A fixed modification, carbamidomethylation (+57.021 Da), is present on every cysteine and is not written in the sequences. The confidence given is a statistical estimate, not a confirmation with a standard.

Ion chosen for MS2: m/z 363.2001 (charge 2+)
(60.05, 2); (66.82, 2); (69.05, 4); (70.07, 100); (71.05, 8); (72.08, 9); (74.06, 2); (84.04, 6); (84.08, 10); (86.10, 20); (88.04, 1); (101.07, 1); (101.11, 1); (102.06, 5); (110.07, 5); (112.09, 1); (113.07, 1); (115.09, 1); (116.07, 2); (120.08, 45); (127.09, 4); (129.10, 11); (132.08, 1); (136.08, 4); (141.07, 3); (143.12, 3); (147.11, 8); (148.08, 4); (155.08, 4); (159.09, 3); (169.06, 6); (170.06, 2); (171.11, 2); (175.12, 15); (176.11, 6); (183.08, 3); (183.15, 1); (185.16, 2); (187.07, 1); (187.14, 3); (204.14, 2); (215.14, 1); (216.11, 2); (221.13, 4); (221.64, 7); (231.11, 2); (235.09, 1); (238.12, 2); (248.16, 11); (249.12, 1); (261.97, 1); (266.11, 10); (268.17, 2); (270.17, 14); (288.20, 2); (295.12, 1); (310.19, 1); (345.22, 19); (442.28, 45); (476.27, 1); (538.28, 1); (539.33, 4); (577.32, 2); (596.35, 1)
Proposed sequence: EGPPGLR (very strong)
Chemical formula: C31H52N10O10 | Theoretical neutral mass: 724.3868 Da | Mass error: -1.6 ppm | Bonds covered: 6 of 6 | Organism: Canis lupus
Fragment annotation:
(60.05, 2) (n/a); (66.82, 2) (n/a); (69.05, 4) (n/a); (70.07, 100) (immonium P); (71.05, 8) (n/a); (72.08, 9) (n/a); (74.06, 2) (n/a); (84.04, 6) (immonium E-H2O); (84.08, 10) (n/a); (86.10, 20) (immonium L/I); (88.04, 1) (n/a); (101.07, 1) (n/a); (101.11, 1) (n/a); (102.06, 5) (a1); (110.07, 5) (n/a); (112.09, 1) (immonium R-NH3); (113.07, 1) (n/a); (115.09, 1) (n/a); (116.07, 2) (n/a); (120.08, 45) (n/a); (127.09, 4) (internal-GP-CO); (129.10, 11) (n/a); (132.08, 1) (n/a); (136.08, 4) (n/a); (141.07, 3) (n/a); (143.12, 3) (internal-GL-CO); (147.11, 8) (n/a); (148.08, 4) (n/a); (155.08, 4) (internal-GP); (159.09, 3) (n/a); (169.06, 6) (b2-H2O); (170.06, 2) (n/a); (171.11, 2) (internal-GL); (175.12, 15) (y1); (176.11, 6) (n/a); (183.08, 3) (n/a); (183.15, 1) (n/a); (185.16, 2) (n/a); (187.07, 1) (b2); (187.14, 3) (n/a); (204.14, 2) (n/a); (215.14, 1) (n/a); (216.11, 2) (n/a); (221.13, 4) (n/a); (221.64, 7) (y4^2+); (231.11, 2) (n/a); (235.09, 1) (n/a); (238.12, 2) (n/a); (248.16, 11) (n/a); (249.12, 1) (n/a); (261.97, 1) (n/a); (266.11, 10) (b3-H2O); (268.17, 2) (internal-PGL); (270.17, 14) (y5^2+); (288.20, 2) (y2); (295.12, 1) (n/a); (310.19, 1) (n/a); (345.22, 19) (y3); (442.28, 45) (y4); (476.27, 1) (n/a); (538.28, 1) (n/a); (539.33, 4) (y5); (577.32, 2) (n/a); (596.35, 1) (y6)

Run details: Species sampled: Canis lupus familiaris. The study asks how in vitro aging (serial passaging) of canine adipose-derived mesenchymal stem cells changes their gene expression and secretome. Conditioned serum-free medium was collected from cells of six donors at passages 3 and 6 and analysed by LC-MS/MS proteomics. Proteins were digested with trypsin. The instrument used was Q Exactive Plus.